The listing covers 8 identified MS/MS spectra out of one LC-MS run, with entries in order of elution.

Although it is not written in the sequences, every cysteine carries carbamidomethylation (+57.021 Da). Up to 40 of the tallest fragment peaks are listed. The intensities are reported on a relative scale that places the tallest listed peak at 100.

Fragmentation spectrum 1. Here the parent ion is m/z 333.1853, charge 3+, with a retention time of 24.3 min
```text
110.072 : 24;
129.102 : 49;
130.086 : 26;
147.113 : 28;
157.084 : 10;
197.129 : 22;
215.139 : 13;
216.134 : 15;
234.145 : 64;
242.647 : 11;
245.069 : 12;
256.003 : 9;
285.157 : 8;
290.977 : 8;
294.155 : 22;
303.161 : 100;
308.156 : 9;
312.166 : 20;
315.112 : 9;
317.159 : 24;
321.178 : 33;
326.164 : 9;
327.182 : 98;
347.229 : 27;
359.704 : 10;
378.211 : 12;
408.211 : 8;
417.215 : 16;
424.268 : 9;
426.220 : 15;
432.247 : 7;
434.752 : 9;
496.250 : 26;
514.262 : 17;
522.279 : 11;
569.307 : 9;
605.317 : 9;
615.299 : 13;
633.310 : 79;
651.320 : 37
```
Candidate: EIRDHISK
Certainty: secure
Assignments: 147.113 = y1 | 234.145 = y2 | 347.229 = y3 | 242.647 = y4 2+ | 378.211 = y6 2+ | 434.752 = y7 2+ | 514.262 = b4 | 651.320 = b5 | 326.164 = b5 2+ | 426.220 = b7 2+ | 129.102 = y1-H2O | 130.086 = y1-NH3 | 216.134 = y2-H2O | 496.250 = b4-H2O | 633.310 = b5-H2O | 317.159 = b5-H2O 2+ | 417.215 = b7-H2O 2+ | 215.139 = a2 | 327.182 = parent-H2O 3+ | 522.279 = IRDH internal | 110.072 = imm H

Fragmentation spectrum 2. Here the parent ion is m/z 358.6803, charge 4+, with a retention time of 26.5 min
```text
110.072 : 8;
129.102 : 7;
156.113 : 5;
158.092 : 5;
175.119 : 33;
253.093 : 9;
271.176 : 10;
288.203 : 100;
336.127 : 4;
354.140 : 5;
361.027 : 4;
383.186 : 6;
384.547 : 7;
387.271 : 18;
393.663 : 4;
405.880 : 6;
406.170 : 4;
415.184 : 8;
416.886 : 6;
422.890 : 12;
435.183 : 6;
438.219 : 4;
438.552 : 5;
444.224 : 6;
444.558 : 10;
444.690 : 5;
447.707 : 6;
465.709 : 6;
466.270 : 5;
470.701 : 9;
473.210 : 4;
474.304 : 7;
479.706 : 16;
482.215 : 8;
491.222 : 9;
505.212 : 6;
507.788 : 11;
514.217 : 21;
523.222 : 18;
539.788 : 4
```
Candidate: TDHM(ox)ERTASVLR
Certainty: secure
Assignments: 175.119 = y1 | 288.203 = y2 | 387.271 = y3 | 474.304 = y4 | 466.270 = y8 2+ | 539.788 = y9 2+ | 405.880 = y10 3+ | 444.224 = y11 3+ | 354.140 = b3 | 393.663 = b6 2+ | 479.706 = b8 2+ | 523.222 = b9 2+ | 158.092 = y1-NH3 | 271.176 = y2-NH3 | 507.788 = y9-CH4SO 2+ | 336.127 = b3-H2O | 435.183 = b7-H2O 2+ | 470.701 = b8-H2O 2+ | 514.217 = b9-H2O 2+ | 253.093 = DH internal | 110.072 = imm H | 444.558 = y11 3+ iso1

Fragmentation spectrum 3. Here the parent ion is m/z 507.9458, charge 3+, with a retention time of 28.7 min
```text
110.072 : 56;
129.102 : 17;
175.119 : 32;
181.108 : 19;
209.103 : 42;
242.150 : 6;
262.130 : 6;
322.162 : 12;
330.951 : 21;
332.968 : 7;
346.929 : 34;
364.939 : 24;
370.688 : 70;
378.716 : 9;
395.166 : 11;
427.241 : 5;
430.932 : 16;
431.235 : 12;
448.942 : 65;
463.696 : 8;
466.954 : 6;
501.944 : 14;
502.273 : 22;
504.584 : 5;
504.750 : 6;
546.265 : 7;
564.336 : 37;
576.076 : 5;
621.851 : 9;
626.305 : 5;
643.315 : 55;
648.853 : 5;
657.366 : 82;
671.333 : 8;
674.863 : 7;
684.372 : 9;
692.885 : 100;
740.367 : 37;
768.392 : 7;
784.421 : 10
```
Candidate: HAADLLREQANKR
Certainty: probable
Assignments: 175.119 = y1 | 564.336 = y9 2+ | 621.851 = y10 2+ | 657.366 = y11 2+ | 692.885 = y12 2+ | 209.103 = b2 | 395.166 = b4 | 648.853 = y11-NH3 2+ | 684.372 = y12-NH3 2+ | 262.130 = b3-H2O | 181.108 = a2 | 501.944 = parent-H2O 3+ | 502.273 = parent-NH3 3+ | 110.072 = imm H

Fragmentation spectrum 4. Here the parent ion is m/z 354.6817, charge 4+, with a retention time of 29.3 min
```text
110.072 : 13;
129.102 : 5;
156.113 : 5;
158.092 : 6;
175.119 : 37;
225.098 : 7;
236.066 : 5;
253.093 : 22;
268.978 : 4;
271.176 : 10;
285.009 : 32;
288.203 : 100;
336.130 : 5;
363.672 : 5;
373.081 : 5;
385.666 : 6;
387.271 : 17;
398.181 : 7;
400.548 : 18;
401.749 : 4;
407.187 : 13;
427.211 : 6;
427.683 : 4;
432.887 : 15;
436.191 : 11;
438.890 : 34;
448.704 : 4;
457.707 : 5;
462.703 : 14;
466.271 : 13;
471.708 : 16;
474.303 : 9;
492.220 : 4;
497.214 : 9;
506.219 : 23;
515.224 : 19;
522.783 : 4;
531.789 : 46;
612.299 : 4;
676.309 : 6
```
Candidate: TDHMERTASVLR
Certainty: secure
Assignments: 175.119 = y1 | 288.203 = y2 | 387.271 = y3 | 474.303 = y4 | 401.749 = y7 2+ | 466.271 = y8 2+ | 531.789 = y9 2+ | 400.548 = y10 3+ | 438.890 = y11 3+ | 385.666 = b6 2+ | 436.191 = b7 2+ | 471.708 = b8 2+ | 515.224 = b9 2+ | 158.092 = y1-NH3 | 271.176 = y2-NH3 | 522.783 = y9-H2O 2+ | 336.130 = b3-H2O | 462.703 = b8-H2O 2+ | 506.219 = b9-H2O 2+ | 612.299 = b11-H2O 2+ | 225.098 = DH-CO internal | 253.093 = DH internal | 110.072 = imm H

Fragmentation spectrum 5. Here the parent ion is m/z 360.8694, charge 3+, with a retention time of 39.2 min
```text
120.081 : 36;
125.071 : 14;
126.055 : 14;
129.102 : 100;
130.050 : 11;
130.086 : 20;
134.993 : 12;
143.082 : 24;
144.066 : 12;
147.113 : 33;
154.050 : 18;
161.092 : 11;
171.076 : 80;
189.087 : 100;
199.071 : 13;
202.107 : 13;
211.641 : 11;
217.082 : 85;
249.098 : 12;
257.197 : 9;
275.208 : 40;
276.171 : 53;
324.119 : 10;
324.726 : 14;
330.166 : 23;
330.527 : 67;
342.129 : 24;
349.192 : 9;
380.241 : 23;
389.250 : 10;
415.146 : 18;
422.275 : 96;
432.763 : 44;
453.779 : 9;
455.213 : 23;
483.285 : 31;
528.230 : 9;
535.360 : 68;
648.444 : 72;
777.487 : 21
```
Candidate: N(deam)TSELLFKK
Certainty: secure
Assignments: 147.113 = y1 | 275.208 = y2 | 422.275 = y3 | 211.641 = y3 2+ | 535.360 = y4 | 648.444 = y5 | 324.726 = y5 2+ | 777.487 = y6 | 389.250 = y6 2+ | 432.763 = y7 2+ | 483.285 = y8 2+ | 217.082 = b2 | 129.102 = y1-H2O | 130.086 = y1-NH3 | 257.197 = y2-H2O | 380.241 = y6-H2O 2+ | 199.071 = b2-H2O | 415.146 = b4-H2O | 528.230 = b5-H2O | 189.087 = a2 | 276.171 = FK internal | 330.166 = SEL internal | 120.081 = imm F

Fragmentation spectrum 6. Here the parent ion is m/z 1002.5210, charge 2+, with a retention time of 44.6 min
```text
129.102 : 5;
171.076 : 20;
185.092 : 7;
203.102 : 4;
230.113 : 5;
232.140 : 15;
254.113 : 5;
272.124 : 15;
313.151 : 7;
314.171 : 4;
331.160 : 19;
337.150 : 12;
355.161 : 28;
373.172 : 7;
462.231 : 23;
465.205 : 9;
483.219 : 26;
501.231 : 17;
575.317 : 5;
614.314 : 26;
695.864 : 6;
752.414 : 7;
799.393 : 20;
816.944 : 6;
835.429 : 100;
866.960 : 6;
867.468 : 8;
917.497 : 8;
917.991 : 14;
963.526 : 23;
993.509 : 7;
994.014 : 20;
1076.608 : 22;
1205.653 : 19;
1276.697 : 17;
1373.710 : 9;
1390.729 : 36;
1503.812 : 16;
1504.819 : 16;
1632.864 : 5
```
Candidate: (ac)-QTTQINAELKPYITEGR
Certainty: secure
Assignments: 232.140 = y2 | 462.231 = y4 | 575.317 = y5 | 835.429 = y7 | 963.526 = y8 | 1076.608 = y9 | 1205.653 = y10 | 1276.697 = y11 | 1390.729 = y12 | 695.864 = y12 2+ | 1503.812 = y13 | 752.414 = y13 2+ | 866.960 = y15 2+ | 917.497 = y16 2+ | 171.076 = b1 | 272.124 = b2 | 373.172 = b3 | 501.231 = b4 | 614.314 = b5 | 799.393 = b7 | 1373.710 = y12-NH3 | 254.113 = b2-H2O | 355.161 = b3-H2O | 483.219 = b4-H2O | 993.509 = parent-H2O 2+ | 994.014 = parent-NH3 2+ | 185.092 = TT-H2O internal | 203.102 = TT internal | 230.113 = TQ internal | 313.151 = TTQ-H2O internal | 314.171 = AEL internal | 331.160 = TTQ internal | 867.468 = y15 2+ iso1 | 917.991 = y16 2+ iso1 | 1504.819 = y13 iso1

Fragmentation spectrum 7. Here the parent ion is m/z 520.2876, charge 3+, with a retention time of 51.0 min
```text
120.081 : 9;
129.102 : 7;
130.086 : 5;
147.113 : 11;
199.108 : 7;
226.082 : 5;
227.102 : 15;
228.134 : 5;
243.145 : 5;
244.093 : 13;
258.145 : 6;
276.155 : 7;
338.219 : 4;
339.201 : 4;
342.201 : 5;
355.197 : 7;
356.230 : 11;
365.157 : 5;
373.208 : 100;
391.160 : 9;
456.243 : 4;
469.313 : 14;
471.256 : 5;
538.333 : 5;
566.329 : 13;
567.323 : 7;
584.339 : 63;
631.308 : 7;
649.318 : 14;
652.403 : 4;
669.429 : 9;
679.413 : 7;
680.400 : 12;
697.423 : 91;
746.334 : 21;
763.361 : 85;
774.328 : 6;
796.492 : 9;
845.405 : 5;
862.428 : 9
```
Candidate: KNILDLVNEFPEK
Certainty: secure
Assignments: 147.113 = y1 | 276.155 = y2 | 373.208 = y3 | 649.318 = y5 | 763.361 = y6 | 862.428 = y7 | 243.145 = b2 | 356.230 = b3 | 469.313 = b4 | 584.339 = b5 | 697.423 = b6 | 796.492 = b7 | 129.102 = y1-H2O | 130.086 = y1-NH3 | 258.145 = y2-H2O | 355.197 = y3-H2O | 631.308 = y5-H2O | 746.334 = y6-NH3 | 845.405 = y7-NH3 | 338.219 = b3-H2O | 339.201 = b3-NH3 | 566.329 = b5-H2O | 679.413 = b6-H2O | 680.400 = b6-NH3 | 669.429 = a6 | 199.108 = PE-CO internal | 226.082 = NE-H2O internal | 227.102 = PE internal | 228.134 = NI internal | 244.093 = NE internal | 342.201 = ILD internal | 391.160 = NEF internal | 456.243 = NILD internal | 120.081 = imm F

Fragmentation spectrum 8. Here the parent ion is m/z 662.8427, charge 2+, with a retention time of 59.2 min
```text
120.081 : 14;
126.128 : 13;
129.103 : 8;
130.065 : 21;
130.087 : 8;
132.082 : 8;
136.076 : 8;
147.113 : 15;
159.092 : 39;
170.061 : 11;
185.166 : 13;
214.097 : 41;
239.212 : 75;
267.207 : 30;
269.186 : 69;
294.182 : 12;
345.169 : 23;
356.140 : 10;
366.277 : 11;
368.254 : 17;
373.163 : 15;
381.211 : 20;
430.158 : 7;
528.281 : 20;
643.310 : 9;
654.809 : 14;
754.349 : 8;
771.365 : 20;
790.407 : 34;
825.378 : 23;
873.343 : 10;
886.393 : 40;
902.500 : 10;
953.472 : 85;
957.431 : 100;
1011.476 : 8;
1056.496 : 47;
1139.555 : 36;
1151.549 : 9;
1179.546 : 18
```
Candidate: (ac)-LLVADQDFSFK
Certainty: secure
Assignments: 147.113 = y1 | 294.182 = y2 | 381.211 = y3 | 528.281 = y4 | 643.310 = y5 | 771.365 = y6 | 886.393 = y7 | 957.431 = y8 | 1056.496 = y9 | 269.186 = b2 | 368.254 = b3 | 129.103 = y1-H2O | 130.087 = y1-NH3 | 430.158 = ADQD internal | 120.081 = imm F

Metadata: The material is from Homo sapiens. Enzymatic digestion was performed using trypsin. Frag. method: HCD.